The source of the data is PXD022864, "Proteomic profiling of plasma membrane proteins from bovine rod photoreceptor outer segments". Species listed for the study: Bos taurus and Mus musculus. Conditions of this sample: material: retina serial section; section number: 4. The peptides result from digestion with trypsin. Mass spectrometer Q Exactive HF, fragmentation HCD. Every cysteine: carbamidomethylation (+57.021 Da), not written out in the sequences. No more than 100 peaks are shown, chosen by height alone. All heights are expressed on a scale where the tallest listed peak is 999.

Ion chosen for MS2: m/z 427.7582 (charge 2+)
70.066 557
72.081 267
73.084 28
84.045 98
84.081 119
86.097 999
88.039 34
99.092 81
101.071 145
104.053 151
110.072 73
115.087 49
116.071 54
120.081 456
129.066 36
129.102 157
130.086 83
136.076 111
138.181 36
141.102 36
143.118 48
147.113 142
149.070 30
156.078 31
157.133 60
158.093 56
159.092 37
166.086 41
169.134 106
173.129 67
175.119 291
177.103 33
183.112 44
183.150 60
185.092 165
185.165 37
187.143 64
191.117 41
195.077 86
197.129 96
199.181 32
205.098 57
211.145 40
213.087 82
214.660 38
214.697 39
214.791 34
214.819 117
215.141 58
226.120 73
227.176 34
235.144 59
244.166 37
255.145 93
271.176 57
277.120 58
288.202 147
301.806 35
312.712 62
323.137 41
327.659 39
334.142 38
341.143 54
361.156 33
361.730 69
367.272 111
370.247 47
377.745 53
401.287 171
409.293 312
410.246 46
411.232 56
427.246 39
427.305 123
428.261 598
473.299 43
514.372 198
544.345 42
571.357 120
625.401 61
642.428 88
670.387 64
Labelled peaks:
| m/z | ion |
|---|---|
| 175.119 | y(1) +R |
| 288.202 | y(2) +L |
| 401.287 | y(3) +L |
| 514.372 | y(4) +L |
| 642.428 | y(5) +Q |
| 370.247 | y(6)^2 +P |
| 213.087 | b(2) +DP |
| 341.143 | b(3) +Q |
| 158.093 | y(1)-17 |
| 271.176 | y(2)-17 |
| 625.401 | y(5)-17 |
| 361.730 | y(6)-17^2 |
| 195.077 | b(2)-18 |
| 323.137 | b(3)-18 |
| 88.039 | a(1) |
| 185.092 | a(2) |
| 199.181 | internal LL-28 |
| 226.120 | internal PQ |
| 227.176 | internal LL |
| 70.066 | P immonium |
| 84.045 | Q-17 immonium |
| 86.097 | L/I immonium |
| 101.071 | Q immonium |
Peptide: DPQLLLR
Est. probability: 90%
Alternative assignments: DPQIILR (confidence 10%)
Leucine and isoleucine cannot be told apart here.
Chemical formula: C38H67N11O11
Theoretical neutral mass: 853.5022 Da
Matched intensity: 41%
Order taken from the database: none